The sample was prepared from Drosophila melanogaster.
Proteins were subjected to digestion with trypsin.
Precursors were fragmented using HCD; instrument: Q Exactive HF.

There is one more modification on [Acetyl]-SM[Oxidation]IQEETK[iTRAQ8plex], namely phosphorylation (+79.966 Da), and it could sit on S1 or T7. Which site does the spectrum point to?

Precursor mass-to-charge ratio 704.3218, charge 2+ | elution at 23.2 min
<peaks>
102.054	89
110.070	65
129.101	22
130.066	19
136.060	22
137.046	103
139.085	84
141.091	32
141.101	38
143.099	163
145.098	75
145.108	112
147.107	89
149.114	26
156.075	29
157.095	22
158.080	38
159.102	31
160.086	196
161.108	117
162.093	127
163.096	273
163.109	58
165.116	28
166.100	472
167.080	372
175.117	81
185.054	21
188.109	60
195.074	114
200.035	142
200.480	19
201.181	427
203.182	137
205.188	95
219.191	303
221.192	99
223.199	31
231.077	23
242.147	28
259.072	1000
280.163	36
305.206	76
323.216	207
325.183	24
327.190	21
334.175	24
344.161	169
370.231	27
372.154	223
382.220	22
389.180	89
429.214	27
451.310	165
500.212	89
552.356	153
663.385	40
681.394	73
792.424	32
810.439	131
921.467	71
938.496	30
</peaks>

What is seen for y2 at 552.356, y4 at 810.439 and y5 at 938.496 fits S1 and does not fit T7. The modified residue is S1: [Acetyl]-S[Phospho]M[Oxidation]IQEETK[iTRAQ8plex].

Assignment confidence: 99%
Marked peaks:
- y1, 451.310
- y2, 552.356
- y4, 810.439
- y5, 938.496
- y3-H2O, 663.385
- y5-NH3, 921.467
- b2-H3PO4, 259.072
- b3-H3PO4, 372.154
- b4-H3PO4, 500.212
- E immonium, 102.054